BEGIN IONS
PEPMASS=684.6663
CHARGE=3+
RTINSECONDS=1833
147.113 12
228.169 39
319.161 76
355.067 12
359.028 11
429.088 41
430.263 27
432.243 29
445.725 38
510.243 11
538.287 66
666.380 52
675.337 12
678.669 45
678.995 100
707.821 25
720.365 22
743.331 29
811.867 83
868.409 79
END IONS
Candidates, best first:
* STKLHAHDEANQC(+57.02)KIGDK, 99%
Modified residues: carbamidomethylation on C13 | Chemical formula: C84H138N28O30S | Theoretical neutral mass: 2050.9854 Da | Precursor mass error: -4.1 ppm | Matched intensity: 71% | Cleavages seen: 10 of 17 | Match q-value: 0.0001 | From protein: Small ribosomal subunit protein uS17 (rpsQ, Q88QM6) | Position in protein: 44-61 | Protein's organism: Pseudomonas putida | Measured neutral mass: 2050.977 Da
Assigned peaks:
147.113 y1
319.161 y3
430.263 b4
432.243 y4
445.725 b8^2
510.243 b9^2
678.669 prec-H2O^3
678.995 prec-NH3^3
707.821 y12^2
720.365 y6
743.331 y13^2
811.867 y14^2
868.409 y15^2

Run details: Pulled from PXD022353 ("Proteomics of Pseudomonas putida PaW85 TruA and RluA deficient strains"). The sample material stems from Pseudomonas putida KT2440. The sample: strain: PaW85 (KT2440 isogenic); material: whole cells; genotype: wild type; medium: M9 glucose + casamino acids; time: mid-log phase. The enzyme used for digestion was trypsin. The mass spectrometer was LTQ Orbitrap XL.